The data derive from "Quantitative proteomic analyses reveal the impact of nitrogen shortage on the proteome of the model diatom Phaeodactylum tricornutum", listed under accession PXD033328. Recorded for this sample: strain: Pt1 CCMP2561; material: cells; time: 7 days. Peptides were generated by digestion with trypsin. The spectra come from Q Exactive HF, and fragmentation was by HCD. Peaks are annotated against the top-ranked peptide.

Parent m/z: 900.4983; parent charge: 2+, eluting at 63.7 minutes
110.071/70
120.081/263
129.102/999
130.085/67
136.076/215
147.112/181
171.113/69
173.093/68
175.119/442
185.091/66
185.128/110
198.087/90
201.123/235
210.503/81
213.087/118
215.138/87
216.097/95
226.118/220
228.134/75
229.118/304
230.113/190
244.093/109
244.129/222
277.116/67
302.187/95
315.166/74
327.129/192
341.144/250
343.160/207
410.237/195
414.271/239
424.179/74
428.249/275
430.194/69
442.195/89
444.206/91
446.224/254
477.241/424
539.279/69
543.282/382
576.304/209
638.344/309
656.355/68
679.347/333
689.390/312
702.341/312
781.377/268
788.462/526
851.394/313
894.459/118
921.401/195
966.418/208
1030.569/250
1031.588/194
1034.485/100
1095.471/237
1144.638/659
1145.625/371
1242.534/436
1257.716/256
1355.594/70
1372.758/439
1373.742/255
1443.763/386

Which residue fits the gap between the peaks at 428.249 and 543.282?
Gap 115.033: aspartate (D), residue mass 115.027.

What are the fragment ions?
  175.12 y1 +R
  477.24 y5
  576.30 y6 +V
  689.39 y7 +L
  788.46 y8 +V
  1030.57 y10 +EI
  1144.64 y11 +N
  1257.72 y12 +I
  1372.76 y13 +D
  1443.76 y14 +A
  229.12 b2 +LD
  428.25 b4 +KA
  543.28 b5 +D
  656.36 b6 +I
  410.24 b4-H2O
  638.34 b6-H2O
  201.12 a2
  315.17 internal DKA
  343.16 internal DIN
  430.19 internal DKAD

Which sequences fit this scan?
{"LDKADINEIVLVGGSTR": "high"}

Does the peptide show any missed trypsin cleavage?
1, namely after K3.

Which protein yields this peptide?
Chaperone protein dnaK (dnaK, A0T0H7), residues 324 to 340.

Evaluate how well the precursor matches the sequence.
The theoretical m/z is 900.4967, which gives an error of +1.8 ppm.